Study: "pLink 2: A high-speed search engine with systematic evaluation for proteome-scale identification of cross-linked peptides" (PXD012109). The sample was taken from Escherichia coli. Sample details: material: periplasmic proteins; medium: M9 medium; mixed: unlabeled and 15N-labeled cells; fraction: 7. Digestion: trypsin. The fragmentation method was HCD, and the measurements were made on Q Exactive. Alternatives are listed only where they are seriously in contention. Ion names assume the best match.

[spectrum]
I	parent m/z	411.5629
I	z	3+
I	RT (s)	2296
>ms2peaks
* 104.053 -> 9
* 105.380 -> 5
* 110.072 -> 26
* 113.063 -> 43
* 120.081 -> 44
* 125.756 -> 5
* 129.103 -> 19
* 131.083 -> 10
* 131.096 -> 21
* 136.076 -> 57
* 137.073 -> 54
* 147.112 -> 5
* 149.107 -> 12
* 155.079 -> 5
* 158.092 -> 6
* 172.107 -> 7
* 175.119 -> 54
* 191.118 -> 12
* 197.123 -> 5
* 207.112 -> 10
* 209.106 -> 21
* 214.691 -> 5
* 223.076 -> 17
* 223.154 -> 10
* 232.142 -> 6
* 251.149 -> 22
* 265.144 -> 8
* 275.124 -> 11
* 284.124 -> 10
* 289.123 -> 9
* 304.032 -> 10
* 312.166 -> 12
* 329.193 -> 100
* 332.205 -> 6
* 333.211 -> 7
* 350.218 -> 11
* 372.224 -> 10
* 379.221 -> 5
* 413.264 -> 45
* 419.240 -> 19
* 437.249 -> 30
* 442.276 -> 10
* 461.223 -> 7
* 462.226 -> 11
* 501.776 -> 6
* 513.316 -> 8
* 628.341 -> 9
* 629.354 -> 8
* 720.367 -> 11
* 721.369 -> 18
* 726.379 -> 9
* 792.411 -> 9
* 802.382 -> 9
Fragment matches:
y3: 329.19
y1: 175.12
b4: 437.25
imm H: 110.07
b2: 251.15
b4-H2O: 419.24
y3-NH3: 312.17
b3: 350.22
b7: 720.37
a2: 223.15
int PAD: 284.12
y4: 442.28
y6: 628.34
y5: 513.32
y2: 232.14
y1-NH3: 158.09
b3-H2O: 332.21
Top hit: HLVSPADALPGR (high, 99%)
PTMs: none; Mass error: -0.4 ppm; Cleavages seen: 9 of 11; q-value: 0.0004; Organism: Escherichia coli; Observed mass: 1231.667 Da